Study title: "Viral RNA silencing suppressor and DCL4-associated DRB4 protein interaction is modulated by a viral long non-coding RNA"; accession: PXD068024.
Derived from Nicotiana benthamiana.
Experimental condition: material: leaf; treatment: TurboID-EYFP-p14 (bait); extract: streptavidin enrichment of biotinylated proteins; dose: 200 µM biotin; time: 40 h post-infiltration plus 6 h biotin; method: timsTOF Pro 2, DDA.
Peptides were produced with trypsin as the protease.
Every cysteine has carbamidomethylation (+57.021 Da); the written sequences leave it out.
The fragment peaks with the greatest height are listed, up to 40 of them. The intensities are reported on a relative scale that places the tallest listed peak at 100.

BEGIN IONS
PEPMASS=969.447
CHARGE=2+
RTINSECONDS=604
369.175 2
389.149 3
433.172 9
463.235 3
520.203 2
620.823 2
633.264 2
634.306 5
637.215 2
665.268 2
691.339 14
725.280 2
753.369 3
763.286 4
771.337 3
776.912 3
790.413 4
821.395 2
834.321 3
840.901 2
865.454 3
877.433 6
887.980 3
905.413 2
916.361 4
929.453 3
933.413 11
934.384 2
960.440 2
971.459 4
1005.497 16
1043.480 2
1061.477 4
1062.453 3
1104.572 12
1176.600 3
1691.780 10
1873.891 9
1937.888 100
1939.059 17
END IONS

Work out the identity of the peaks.
y7 634.31
y8 691.34
y9 790.41
y10 877.43
y12 1005.50
y13 1104.57
y17^2+ 753.37
y19 1691.78
b4 433.17
b5 520.20
b7 763.29
b8 834.32
b9 933.41
b11 1061.48
b4-CH4SO 369.18
b9-NH3 916.36
prec-H2O^2+ 960.44
prec 1937.89

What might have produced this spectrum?
M(ox)VGESNEAVGASVGGGTSGQK, probability 0.99